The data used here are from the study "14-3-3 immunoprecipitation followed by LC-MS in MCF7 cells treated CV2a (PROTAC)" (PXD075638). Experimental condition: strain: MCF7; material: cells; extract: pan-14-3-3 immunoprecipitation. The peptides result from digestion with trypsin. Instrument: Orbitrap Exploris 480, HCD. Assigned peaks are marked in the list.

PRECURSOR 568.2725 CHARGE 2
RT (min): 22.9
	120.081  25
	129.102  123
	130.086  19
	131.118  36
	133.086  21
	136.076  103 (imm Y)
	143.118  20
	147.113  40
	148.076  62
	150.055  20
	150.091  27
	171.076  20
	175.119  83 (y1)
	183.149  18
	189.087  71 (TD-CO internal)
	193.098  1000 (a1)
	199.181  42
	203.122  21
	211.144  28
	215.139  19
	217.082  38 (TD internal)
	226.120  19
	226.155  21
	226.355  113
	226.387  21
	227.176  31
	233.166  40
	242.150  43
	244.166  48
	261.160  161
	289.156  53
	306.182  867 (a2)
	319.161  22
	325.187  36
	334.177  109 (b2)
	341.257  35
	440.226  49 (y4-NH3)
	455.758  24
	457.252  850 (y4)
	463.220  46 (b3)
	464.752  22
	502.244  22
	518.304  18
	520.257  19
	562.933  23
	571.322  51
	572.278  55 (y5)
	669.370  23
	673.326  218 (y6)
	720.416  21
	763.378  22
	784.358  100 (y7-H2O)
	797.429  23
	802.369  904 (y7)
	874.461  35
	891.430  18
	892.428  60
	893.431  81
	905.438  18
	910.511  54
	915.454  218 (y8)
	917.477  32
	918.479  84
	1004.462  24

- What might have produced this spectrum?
  (+57.02)-YIETDPANR
Certainty: 85%
Other contenders: none

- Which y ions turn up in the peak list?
  y1, y4, y5, y6, y7 and y8.